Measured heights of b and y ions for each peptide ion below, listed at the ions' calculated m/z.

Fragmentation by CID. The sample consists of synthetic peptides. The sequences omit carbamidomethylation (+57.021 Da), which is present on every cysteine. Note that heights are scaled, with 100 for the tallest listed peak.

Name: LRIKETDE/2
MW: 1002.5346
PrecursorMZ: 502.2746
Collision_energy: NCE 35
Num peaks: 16
148.060 2 y1
263.087 11 y2
270.192 11 b2
320.711 3 b5++
364.135 7 y3
371.235 10 b6++
383.277 6 b3
428.748 100 b7++
445.733 2 y7++
493.178 63 y4
511.371 22 b4
621.273 3 y5
640.414 16 b5
734.357 7 y6
741.462 11 b6
856.489 4 b7

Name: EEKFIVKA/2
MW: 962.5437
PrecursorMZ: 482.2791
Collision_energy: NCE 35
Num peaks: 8
218.150 75 y2
317.218 50 y3
353.237 50 y6++
417.758 75 y7++
430.302 50 y4
437.755 100 b7++
577.371 50 y5
746.408 50 b6

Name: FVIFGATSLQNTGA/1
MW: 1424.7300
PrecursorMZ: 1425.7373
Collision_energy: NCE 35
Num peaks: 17
507.297 2 b4
603.310 5 y6
635.355 6 b6
690.342 6 y7
736.403 7 b7
791.389 9 y8
823.435 20 b8
862.427 3 y9
919.448 17 y10
936.519 42 b9
1064.578 75 b10
1066.516 44 y11
1178.620 49 b11
1179.600 29 y12
1278.669 5 y13
1279.668 100 b12
1336.690 37 b13